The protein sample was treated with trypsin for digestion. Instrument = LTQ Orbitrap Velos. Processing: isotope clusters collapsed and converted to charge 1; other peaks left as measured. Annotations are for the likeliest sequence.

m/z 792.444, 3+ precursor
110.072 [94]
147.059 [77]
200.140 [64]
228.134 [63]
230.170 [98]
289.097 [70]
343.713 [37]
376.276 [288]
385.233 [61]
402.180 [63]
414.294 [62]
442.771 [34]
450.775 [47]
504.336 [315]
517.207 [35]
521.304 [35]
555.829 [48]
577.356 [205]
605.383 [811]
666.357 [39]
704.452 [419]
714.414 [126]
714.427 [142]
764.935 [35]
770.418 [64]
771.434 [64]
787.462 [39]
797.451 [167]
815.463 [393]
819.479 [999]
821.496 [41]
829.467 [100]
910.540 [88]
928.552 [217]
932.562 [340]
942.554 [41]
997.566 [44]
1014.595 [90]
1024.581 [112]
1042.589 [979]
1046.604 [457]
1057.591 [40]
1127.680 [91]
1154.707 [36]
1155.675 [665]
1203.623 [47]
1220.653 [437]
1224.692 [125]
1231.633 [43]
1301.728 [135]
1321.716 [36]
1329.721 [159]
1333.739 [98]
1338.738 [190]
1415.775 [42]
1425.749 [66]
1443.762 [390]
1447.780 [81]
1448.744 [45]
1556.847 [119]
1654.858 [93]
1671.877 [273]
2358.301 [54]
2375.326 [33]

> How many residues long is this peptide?
Its length is 16 residues.

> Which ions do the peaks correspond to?
110.072 H immonium | 200.140 int(LN-CO) | 228.134 int(LN) | 230.170 tag ion | 289.097 int(C[+71.0371]N) | 376.276 y1 | 402.180 int(YHT) | 414.294 b2 | 504.336 y2 | 517.207 int(C[+71.0371]NID) | 577.356 b3 | 605.383 y3 | 704.452 y4 | 714.414 b4 | 770.418 b11-NH3²⁺ | 797.451 b5-H2O | 815.463 b5 | 819.479 y5 | 910.540 b6-H2O | 928.552 b6 | 932.562 y6 | 1014.595 a7 | 1024.581 b7-H2O | 1042.589 b7 | 1046.604 y7 | 1127.680 a8 | 1155.675 b8 | 1203.623 y8-NH3 | 1220.653 y8 | 1301.728 a9 | 1329.721 b9 | 1333.739 y9 | 1415.775 a10 | 1425.749 b10-H2O | 1443.762 b10 | 1447.780 y10 | 1556.847 b11 | 1654.858 b12-NH3 | 1671.877 b12 | 2375.326 precursor

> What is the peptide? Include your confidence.
[+229.1629]-AIYHTLNLC[+71.0371]NIDVTQK[+229.1629]
Conf.: 0.99

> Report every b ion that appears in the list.
b2, b3, b4, b5, b6, b7, b8, b9, b10, b11 and b12.